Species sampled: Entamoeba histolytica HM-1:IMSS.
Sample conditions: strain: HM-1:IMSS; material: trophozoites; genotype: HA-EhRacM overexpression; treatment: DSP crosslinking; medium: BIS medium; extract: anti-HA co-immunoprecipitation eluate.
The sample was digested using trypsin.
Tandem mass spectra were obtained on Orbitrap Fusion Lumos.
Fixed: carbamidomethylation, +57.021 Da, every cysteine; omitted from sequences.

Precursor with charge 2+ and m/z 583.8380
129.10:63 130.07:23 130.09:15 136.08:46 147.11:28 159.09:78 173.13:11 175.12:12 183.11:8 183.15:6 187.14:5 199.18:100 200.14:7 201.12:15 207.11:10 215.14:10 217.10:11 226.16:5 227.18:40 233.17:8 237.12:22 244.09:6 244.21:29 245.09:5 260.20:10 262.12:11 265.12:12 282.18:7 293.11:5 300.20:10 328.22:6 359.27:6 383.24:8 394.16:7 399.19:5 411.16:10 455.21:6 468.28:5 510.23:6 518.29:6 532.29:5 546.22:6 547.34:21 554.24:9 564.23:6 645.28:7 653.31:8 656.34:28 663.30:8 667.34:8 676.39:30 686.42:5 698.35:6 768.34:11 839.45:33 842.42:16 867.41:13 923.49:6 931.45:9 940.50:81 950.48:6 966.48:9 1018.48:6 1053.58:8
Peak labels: y1 at 147.11; y2 at 260.20; y3 at 359.27; y5 at 547.34; y6 at 676.39; y7 at 839.45; y8 at 940.50; y9 at 1053.58; b2 at 227.18; b3 at 328.22; y1-H2O at 129.10; y1-NH3 at 130.09; y9-H2O^2 at 518.29; a2 at 199.18; int(TV-CO) at 173.13; int(TV-H2O) at 183.11; int(LT-CO) at 187.14; int(TV) at 201.12; int(LT) at 215.14; int(TY-CO) at 237.12; int(TY) at 265.12; int(YE) at 293.11; int(TYE) at 394.16; imm Y at 136.08
Candidates:
  LLTYESTVLK - almost certain
Modifications: none; Chemical formula: C54H91N11O17; Calculated mass: 1165.6594 Da; Matched intensity: 57%; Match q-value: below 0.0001; Protein match: MMS19 nucleotide excision repair protein (EHI_129310, C4M9W4); Taxon: Entamoeba histolytica; Precursor neutral mass: 1165.661 Da; Stretches of unproven order: S6-T7